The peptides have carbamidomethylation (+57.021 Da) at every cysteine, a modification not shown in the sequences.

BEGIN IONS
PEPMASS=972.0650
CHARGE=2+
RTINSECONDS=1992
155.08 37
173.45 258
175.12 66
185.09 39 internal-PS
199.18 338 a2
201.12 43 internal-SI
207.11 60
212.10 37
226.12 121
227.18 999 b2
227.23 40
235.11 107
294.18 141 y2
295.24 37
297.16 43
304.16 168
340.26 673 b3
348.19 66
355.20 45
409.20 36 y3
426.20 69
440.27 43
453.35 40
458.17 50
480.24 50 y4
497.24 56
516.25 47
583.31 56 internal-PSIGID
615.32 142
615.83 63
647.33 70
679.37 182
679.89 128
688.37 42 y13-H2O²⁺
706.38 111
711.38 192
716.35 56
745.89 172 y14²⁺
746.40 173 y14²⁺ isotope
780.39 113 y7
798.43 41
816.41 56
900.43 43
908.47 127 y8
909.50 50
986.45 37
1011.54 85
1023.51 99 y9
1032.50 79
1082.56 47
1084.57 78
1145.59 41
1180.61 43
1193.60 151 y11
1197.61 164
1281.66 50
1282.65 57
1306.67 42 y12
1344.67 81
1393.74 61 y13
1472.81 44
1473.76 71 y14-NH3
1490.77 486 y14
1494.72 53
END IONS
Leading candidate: IILIPSIGIDKSNVADFK
Estimated confidence: high
Alternative assignments: n/a
Elemental formula: C90H151N21O26 | Calculated monoisotopic mass: 1942.1139 Da | Bond coverage: 12 of 17 | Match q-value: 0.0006 | Organism: Fusobacterium nucleatum | Precursor neutral mass: 1942.115 Da | Stretches of unproven order: G8-I9, S12-V14, F17-K18

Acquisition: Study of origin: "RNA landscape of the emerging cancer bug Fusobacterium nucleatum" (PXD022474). Sample organism: Fusobacterium nucleatum subsp. nucleatum ATCC 23726. Experimental condition: strain: ATCC 23726. The digestion used trypsin. The spectra come from Orbitrap Fusion, and fragmentation was by HCD.